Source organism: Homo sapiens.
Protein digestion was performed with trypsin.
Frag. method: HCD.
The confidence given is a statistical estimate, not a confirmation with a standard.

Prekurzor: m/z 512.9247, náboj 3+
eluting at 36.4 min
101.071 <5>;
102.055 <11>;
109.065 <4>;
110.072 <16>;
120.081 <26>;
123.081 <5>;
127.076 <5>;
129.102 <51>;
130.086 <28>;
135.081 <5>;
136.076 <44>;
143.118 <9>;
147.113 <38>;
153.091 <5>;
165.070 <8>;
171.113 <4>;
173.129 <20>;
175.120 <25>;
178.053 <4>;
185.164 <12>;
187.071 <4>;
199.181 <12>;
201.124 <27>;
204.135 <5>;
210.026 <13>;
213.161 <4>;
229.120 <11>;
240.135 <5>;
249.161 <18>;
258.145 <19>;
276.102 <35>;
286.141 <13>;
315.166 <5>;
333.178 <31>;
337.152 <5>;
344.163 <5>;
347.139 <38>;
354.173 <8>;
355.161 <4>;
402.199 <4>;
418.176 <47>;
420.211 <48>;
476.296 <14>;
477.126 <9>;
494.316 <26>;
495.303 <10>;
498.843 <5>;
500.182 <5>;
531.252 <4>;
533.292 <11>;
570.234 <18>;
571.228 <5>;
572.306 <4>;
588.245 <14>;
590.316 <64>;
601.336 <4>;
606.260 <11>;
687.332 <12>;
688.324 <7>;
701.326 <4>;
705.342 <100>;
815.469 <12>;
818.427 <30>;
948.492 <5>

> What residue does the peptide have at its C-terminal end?
Residue: lysine (K).

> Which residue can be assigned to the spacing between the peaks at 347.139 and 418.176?
Delta = 71.037; match: alanine (A) (residue mass 71.037).

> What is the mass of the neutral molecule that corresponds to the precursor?
By the relation M = (m/z − 1.00728) × 3, M is 1535.752 Da.

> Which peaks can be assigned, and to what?
147.113 y1, 333.178 y3, 420.211 y4, 533.292 y5, 590.316 y6, 705.342 y7, 818.427 y8, 276.102 b2, 347.139 b3, 418.176 b4, 606.260 b6, 129.102 y1-H2O, 130.086 y1-NH3, 258.145 y2-H2O, 315.166 y3-H2O, 402.199 y4-H2O, 572.306 y6-H2O, 687.332 y7-H2O, 588.245 b6-H2O, 701.326 b7-H2O, 143.118 internal GL-CO, 171.113 internal GL, 173.129 internal LS-CO, 187.071 internal GE, 201.124 internal LS, 229.120 internal ID, 286.141 internal IDG, 101.071 imm Q, 102.055 imm E

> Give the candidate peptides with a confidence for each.
  M[+15.9949]QAASTLIDGLSGEK (prob. 99%)